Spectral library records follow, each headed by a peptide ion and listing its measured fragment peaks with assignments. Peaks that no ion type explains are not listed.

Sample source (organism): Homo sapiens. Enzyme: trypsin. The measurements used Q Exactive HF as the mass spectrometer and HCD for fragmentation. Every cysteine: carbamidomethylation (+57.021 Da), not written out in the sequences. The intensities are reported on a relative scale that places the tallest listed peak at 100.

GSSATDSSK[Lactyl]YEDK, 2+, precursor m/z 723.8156
[214.08,100] [b(3)-H2O]
[232.09,27] [b(3)]
[262.14,52] [y(2)]
[285.12,39] [b(4)-H2O]
[373.17,30] [y(3)-H2O]
[391.18,24] [y(3)]
[404.17,15] [b(5)]
[554.24,68] [y(4)]
[642.78,31] [y(11)-H2O^2]
[754.36,28] [y(5)]
[841.39,44] [y(6)]
[928.43,75] [y(7)]
[1043.45,90] [y(8)]
[1144.50,75] [y(9)]
Estimated probability: 0.90

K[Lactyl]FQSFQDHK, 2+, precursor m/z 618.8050
[216.10,3] [internal QS]
[253.09,5] [internal DH]
[266.16,12] [y(2)-H2O]
[276.13,2] [internal FQ]
[284.17,33] [y(2)]
[320.20,100] [a(2)]
[331.17,4] [b(2)-NH3]
[348.19,21] [b(2)]
[381.19,5] [y(6)^2]
[399.20,10] [y(3)]
[436.21,3] [y(7)-H2O^2]
[436.70,3] [y(7)-NH3^2]
[445.20,5] [y(7)^2]
[476.25,12] [b(3)]
[509.25,4] [y(4)-H2O]
[510.24,3] [y(4)-NH3]
[518.74,3] [y(8)^2]
[527.26,5] [y(4)]
[563.28,2] [b(4)]
[674.32,8] [y(5)]
[743.34,9] [y(6)-H2O]
[761.36,31] [y(6)]
[871.41,11] [y(7)-H2O]
[872.39,28] [y(7)-NH3]
[889.42,17] [y(7)]
[1018.47,4] [y(8)-H2O]
[1036.49,16] [y(8)]
Estimated probability: 0.90